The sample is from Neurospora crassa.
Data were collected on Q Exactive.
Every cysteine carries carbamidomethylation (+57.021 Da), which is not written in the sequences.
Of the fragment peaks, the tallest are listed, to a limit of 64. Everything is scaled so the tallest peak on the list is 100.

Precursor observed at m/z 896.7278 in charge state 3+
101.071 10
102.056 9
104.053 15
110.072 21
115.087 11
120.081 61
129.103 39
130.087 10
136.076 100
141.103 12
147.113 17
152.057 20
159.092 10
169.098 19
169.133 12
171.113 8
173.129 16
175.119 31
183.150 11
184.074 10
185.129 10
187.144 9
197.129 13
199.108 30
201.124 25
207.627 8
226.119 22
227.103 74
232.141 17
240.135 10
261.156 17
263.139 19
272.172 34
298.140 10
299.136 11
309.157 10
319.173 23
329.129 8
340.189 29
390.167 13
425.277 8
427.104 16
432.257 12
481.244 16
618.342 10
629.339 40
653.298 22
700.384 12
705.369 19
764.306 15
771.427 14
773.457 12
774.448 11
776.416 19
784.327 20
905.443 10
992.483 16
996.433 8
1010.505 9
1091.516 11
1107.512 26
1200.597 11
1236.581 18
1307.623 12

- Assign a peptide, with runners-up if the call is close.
  NMT(+79.97)PEPQTMSLASIDSEASWLSGR
Reliability: highly likely
Next best: NMTPEPQTMS(+79.97)LASIDSEASWLSGR (less likely)

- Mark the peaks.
  101.071 [Q immonium], 102.056 [E immonium], 104.053 [M immonium], 159.092 [W immonium], 175.119 [y1], 207.627 [y4-H2O^2+], 232.141 [y2], 319.173 [y3], 329.129 [b3-H3PO4], 427.104 [b3], 432.257 [y4], 618.342 [y5], 705.369 [y6], 776.416 [y7], 905.443 [y8], 992.483 [y9], 1107.512 [y10], 1307.623 [y12]

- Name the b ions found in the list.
  b3.